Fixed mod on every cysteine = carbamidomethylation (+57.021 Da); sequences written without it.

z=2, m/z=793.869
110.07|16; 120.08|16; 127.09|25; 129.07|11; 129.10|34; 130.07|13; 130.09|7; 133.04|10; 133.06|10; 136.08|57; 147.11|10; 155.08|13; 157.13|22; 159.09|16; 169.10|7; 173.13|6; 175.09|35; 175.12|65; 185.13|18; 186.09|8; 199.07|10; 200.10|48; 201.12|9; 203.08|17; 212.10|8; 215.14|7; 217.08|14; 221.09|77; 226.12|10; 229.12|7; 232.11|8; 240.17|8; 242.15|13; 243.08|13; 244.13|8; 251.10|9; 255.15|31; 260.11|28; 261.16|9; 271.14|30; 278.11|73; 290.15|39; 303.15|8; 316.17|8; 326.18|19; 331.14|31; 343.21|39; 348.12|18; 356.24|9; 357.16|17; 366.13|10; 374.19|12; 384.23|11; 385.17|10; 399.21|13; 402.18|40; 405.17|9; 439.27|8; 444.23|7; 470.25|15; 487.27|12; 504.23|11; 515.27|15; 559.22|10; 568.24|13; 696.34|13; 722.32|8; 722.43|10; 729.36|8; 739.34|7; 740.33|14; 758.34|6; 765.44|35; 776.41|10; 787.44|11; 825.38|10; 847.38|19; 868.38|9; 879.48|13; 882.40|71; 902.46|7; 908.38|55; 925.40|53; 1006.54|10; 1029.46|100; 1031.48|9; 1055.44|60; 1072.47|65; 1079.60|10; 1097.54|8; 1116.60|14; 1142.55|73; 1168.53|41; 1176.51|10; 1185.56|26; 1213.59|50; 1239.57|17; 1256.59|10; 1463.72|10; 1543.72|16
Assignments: 175.12 (y1), 290.15 (y2), 405.17 (y3), 568.24 (y4), 739.34 (y5), 868.38 (y6), 925.40 (y7), 1072.47 (y8), 1185.56 (y9), 1256.59 (y10), 129.07 (b2), 200.10 (b3), 331.14 (b4), 402.18 (b5), 515.27 (b6), 722.32 (y5-NH3), 908.38 (y7-NH3), 1055.44 (y8-NH3), 1168.53 (y9-NH3), 1239.57 (y10-NH3), 303.15 (a4), 374.19 (a5), 487.27 (a6), 260.11 (int. GAM), 316.17 (int. MAL), 120.08 (imm(F)), 136.08 (imm(Y))
Potential peptides: {"AGAMALFGEK[Carbamyl]YDDR": 0.90}
Matched intensity: 36%
Bond coverage: 12 of 13
Organism: Enterobacter cloacae
Observed mass: 1585.723 Da
Residues the ladder does not order: A1-G2

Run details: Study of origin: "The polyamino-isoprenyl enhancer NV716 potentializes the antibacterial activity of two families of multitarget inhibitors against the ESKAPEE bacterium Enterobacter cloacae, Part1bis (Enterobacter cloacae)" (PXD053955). The sample was sourced from Enterobacter cloacae. Sample conditions: strain: ATCC 23355; material: cell lysate; extract: streptavidin enrichment of click-labelled proteins. The protease used was trypsin. MS instrument: Q Exactive Plus. Note that fragments of known charge are reported as if singly charged.